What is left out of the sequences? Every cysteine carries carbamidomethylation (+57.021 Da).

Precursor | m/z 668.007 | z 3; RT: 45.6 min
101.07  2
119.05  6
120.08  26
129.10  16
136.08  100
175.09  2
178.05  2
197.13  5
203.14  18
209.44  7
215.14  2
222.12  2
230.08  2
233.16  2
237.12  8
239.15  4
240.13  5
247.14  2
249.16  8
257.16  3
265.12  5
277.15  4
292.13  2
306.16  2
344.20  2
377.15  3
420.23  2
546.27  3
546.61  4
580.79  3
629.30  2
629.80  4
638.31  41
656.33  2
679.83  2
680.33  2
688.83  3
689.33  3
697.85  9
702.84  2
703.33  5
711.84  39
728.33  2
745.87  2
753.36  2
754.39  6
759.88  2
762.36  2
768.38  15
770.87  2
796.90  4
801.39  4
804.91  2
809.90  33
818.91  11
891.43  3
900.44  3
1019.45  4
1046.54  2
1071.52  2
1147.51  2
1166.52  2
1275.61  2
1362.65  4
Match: KQYQGGREVNDFITYLA [0.99]
Chemical formula: C90H136N24O28
Theoretical neutral mass: 2000.9956 Da
Intensity explained: 76%
Order not shown by the fragments: K1-Q2, Q4-V9, L16-A17
Fragment assignments: 136.08 -> imm Y | 638.31 -> b11(2+) | 711.84 -> b12(2+) | 809.90 -> b14-H2O(2+) | 120.08 -> imm F | 203.14 -> y2 | 768.38 -> b13(2+) | 818.91 -> b14(2+) | 249.16 -> int YL-CO | 237.12 -> int TY-CO | 240.13 -> b2-NH3 | 197.13 -> int IT-H2O | 265.12 -> int TY | 703.33 -> b12-NH3(2+) | 629.80 -> b11-NH3(2+) | 277.15 -> int YL | 239.15 -> b2-H2O | 257.16 -> b2 | 377.15 -> int NDF | 891.43 -> b15-H2O(2+) | 900.44 -> b15(2+) | 580.79 -> b10(2+) | 292.13 -> int QY | 101.07 -> imm Q | 702.84 -> b12-H2O(2+) | 420.23 -> b3 | 759.88 -> b13-NH3(2+) | 1275.61 -> b11 | 230.08 -> int ND | 1046.54 -> b9 | 215.14 -> int IT | 629.30 -> b11-H2O(2+)

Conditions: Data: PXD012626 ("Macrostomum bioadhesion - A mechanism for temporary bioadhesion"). The sample comes from Macrostomum lignano. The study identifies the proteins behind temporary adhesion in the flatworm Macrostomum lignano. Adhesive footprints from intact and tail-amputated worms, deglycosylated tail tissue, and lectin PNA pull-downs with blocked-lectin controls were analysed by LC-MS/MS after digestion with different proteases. Sample details: strain: DV1; material: tail tissue; extract: deglycosylated. Protease for the digest: Lys-N. These are HCD spectra acquired on Q Exactive.